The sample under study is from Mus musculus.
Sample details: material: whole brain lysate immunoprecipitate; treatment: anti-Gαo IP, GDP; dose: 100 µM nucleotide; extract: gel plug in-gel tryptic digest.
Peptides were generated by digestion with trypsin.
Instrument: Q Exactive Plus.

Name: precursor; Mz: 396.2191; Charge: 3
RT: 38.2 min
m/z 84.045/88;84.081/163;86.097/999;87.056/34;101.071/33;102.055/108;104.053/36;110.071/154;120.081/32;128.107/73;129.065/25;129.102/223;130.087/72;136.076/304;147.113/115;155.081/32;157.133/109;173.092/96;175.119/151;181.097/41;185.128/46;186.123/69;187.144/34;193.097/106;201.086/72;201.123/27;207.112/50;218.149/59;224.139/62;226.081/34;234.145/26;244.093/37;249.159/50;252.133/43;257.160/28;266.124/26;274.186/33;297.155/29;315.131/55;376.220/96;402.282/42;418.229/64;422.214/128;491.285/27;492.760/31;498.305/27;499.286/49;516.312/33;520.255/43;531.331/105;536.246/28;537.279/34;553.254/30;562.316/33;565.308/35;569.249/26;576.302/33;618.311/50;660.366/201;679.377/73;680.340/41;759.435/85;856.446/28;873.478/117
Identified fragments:
175.119  y1+ +R
402.282  y3+ +VK
660.366  y5+ +EE
759.435  y6+ +V
873.478  y7+ +N
537.279  y9++ +AE
185.128  b2+ +IA
257.160  y4-H2O++
856.446  y7-NH3+
492.760  y8-H2O++
157.133  a2+
315.131  AEN internal
84.045  immonium E-H2O
84.081  immonium K-NH3
86.097  immonium L/I
87.056  immonium N
102.055  immonium E
Top candidate: IAENVEEVKR
Estimated probability: 98%
Next best: nothing close
PTMs: none
Calculated monoisotopic mass: 1185.6354 Da
Mass error: +0.1 ppm
Explained intensity: 44%
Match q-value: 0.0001
From protein: Syntaxin-1A (Stx1a, O35526)
Protein positions: 47-56
Protein's organism: Mus musculus
Neutral mass: 1185.635 Da